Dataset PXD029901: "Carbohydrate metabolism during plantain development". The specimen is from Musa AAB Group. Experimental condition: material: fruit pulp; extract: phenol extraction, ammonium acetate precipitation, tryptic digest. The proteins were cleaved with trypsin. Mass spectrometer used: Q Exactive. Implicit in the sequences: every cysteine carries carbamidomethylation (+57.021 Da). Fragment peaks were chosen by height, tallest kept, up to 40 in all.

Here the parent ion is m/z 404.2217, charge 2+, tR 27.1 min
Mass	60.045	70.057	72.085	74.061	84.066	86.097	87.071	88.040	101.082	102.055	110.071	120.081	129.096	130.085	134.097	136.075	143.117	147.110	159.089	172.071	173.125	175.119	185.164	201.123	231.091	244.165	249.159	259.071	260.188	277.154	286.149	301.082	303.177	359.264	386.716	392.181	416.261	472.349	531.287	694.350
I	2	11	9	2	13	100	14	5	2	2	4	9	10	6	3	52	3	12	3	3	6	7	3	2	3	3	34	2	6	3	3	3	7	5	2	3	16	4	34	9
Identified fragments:
y(1) +R: 175.12
y(3) +GA: 303.18
y(4) +L: 416.26
y(5) +D: 531.29
y(6) +Y: 694.35
b(2) +LY: 277.15
b(3) +D: 392.18
y(3)-NH3: 286.15
a(2): 249.16
Imm-L/I: 86.10
Imm-D: 88.04
Imm-Y: 136.08
Leading candidate: LYDLGAR [0.99]
Molecular formula: C36H58N10O11; Calculated monoisotopic mass: 806.4287 Da; Share of listed intensity explained: 65%; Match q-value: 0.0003; Precursor neutral mass: 806.429 Da